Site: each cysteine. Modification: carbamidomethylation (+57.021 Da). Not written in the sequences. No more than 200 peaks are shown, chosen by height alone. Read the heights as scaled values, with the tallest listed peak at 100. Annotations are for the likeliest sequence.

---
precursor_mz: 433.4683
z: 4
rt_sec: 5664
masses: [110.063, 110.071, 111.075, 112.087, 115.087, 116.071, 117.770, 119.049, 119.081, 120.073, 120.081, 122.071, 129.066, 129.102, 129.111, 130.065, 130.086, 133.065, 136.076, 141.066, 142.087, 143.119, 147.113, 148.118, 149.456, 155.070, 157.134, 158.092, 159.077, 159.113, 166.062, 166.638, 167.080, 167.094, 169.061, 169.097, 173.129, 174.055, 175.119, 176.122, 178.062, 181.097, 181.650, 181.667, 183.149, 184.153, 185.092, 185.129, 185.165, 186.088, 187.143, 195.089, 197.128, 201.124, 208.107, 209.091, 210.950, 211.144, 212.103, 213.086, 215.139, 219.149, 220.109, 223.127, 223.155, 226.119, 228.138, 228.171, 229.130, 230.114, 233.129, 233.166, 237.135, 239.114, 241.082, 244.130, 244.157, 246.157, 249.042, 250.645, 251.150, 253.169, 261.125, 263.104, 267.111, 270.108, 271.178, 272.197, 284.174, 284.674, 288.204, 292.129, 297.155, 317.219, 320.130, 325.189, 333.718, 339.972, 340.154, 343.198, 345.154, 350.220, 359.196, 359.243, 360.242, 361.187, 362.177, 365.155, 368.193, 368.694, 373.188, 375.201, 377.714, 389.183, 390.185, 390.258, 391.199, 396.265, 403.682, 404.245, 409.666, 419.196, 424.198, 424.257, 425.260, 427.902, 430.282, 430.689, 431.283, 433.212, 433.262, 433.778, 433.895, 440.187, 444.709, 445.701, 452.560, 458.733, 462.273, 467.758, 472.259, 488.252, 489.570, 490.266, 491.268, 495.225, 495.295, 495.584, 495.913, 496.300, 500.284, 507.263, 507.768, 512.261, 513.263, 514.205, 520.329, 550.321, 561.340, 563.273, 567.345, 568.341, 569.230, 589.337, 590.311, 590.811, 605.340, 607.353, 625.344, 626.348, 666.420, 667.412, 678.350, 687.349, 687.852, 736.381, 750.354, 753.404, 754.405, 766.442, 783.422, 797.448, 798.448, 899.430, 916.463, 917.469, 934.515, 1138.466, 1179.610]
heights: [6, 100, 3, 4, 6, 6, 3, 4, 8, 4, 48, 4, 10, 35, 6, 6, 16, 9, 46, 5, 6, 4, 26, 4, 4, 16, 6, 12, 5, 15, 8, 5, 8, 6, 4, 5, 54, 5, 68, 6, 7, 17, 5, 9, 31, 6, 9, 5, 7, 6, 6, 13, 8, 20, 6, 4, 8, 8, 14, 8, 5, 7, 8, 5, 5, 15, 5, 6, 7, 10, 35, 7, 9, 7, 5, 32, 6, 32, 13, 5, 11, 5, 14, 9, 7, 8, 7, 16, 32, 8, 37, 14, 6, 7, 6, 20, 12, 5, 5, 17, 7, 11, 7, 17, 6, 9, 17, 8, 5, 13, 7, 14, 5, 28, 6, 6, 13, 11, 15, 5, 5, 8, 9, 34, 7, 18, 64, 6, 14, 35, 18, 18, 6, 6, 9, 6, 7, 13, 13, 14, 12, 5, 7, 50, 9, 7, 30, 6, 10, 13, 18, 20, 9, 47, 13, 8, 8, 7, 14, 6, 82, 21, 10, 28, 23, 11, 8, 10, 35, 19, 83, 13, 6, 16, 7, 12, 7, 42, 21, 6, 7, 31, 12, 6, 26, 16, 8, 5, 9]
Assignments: 110.071 [immonium H] | 111.075 [immonium H M+1] | 112.087 [immonium R-NH3] | 129.066 [b2+] | 158.092 [y1-NH3+] | 175.119 [y1+] | 176.122 [y1+ M+1] | 212.103 [b3-H2O+] | 230.114 [b3+] | 271.178 [y2-NH3+] | 284.174 [y5++] | 284.674 [y5++ M+1] | 288.204 [y2+] | 325.189 [y6-NH3++] | 359.243 [y3+] | 360.242 [y3+ M+1] | 424.198 [TQGH internal] | 430.282 [y4+] | 431.283 [y4+ M+1] | 467.758 [y8++] | 550.321 [y5-NH3+] | 567.345 [y5+] | 590.311 [y11++] | 590.811 [y11++ M+1] | 678.350 [y13-H2O++] | 687.349 [y13++] | 687.852 [y13++ M+1] | 797.448 [y7+] | 798.448 [y7+ M+1] | 934.515 [y8+] | 1179.610 [y11+]
Top candidate: GATQGHSGTHMVHAALR, firm, 99%
Mods: none | Calculated monoisotopic mass: 1729.8431 Da | Mass error: +0.6 ppm | Matched intensity: 25% | Bonds covered: 11 of 16 | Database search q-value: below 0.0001 | Source protein: Alanine--tRNA ligase (alaS, P9WFW7) | Position in protein: 579-595 | Measured neutral mass: 1729.844 Da | Order taken from the database: G1-A2, G5-H6, S7-T9, M11-V12
Further peaks fit a co-eluting peptide: KDFVVQPYQIHEAR [z=4] - 244.130 [b2+] | 246.157 [y2+] | 375.201 [y3+] | 391.199 [b3+] | 490.266 [b4+] | 512.261 [y4+] | 589.337 [b5+] | 625.344 [y5+] | 753.404 [y6+] | 916.463 [y7+]

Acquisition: Taxon: Mycobacterium tuberculosis H37Rv. Proteolytic enzyme: trypsin. The instrument in this experiment was Orbitrap Eclipse.